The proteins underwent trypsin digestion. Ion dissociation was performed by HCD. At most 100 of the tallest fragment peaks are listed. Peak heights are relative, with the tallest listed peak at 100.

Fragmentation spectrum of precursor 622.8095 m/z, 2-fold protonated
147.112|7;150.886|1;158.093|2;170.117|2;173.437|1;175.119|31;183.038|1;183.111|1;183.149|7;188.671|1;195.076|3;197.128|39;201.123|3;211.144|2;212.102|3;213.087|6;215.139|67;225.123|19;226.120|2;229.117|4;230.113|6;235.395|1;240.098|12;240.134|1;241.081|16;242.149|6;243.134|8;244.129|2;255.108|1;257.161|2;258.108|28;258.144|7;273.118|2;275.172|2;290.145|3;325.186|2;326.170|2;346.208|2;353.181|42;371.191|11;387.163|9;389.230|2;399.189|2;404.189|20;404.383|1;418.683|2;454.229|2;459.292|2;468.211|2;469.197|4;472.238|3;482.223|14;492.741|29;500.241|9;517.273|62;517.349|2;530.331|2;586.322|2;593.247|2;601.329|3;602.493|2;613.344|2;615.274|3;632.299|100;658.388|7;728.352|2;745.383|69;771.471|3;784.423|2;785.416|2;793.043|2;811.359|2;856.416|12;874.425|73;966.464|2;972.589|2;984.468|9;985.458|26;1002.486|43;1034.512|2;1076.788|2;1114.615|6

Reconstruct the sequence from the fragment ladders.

Precursor: m/z 622.8095; charge: 2+; neutral mass: 1243.604 Da.

Reading from the C-terminal end, the y series starts at water plus a proton (19.018):
y1 175.119: +156.101 = R
y2 290.145: +115.026 = D
y3 404.189: +114.044 = N
y4 517.273: +113.084 = L/I
y5 632.299: +115.026 = D
y6 745.383: +113.084 = L/I
y7 874.425: +129.042 = E
y8 1002.486: +128.061 = Q
From the final y ion to the full peptide (MH+): 242.13 = a gap (could be E + L/I, or K + N, in either order)

With a proton (1.007) as the starting point, the b ladder from the N-terminus reads:
b2 243.134: +242.127 = a gap (could be E + L/I, or K + N, in either order)
b3 371.191: +128.057 = Q
b(n) 728.352: +357.161 = a gap, left open

Combined: [242.127]QELDLNDR. These steps give only the mass of each gap. L = Leu or Ile.

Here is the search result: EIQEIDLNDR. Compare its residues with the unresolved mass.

242.127 Da is EI, whose residues add up to 242.127.
The peptide's calculated mass is 1243.604 Da.

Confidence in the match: 0.99
Peak assignments:
175.119: y(1)
290.145: y(2)
404.189: y(3)
517.273: y(4)
632.299: y(5)
745.383: y(6)
874.425: y(7)
1002.486: y(8)
243.134: b(2)
371.191: b(3)
728.352: b(6)
158.093: y(1)-NH3
273.118: y(2)-NH3
387.163: y(3)-NH3
615.274: y(5)-NH3
856.416: y(7)-H2O
984.468: y(8)-H2O
985.458: y(8)-NH3
492.741: y(8)-H2O++
225.123: b(2)-H2O
353.181: b(3)-H2O
482.223: b(4)-H2O
215.139: a(2)
201.123: int(ID-CO)
229.117: int(ID)
230.113: int(QE-CO)
240.098: int(QE-H2O)
242.149: int(IQ)
258.108: int(QE)
Apparently also in the isolation window: KDDLIQALAQK, charge 2, m/z 621.86; its peaks: y(1) 147.112, b(2) 244.129, y(2) 275.172, y(3) 346.208, y(4) 459.292, b(4) 472.238, y(5) 530.331, y(6) 658.388, y(7) 771.471, b(7) 784.423, y(10) 1114.615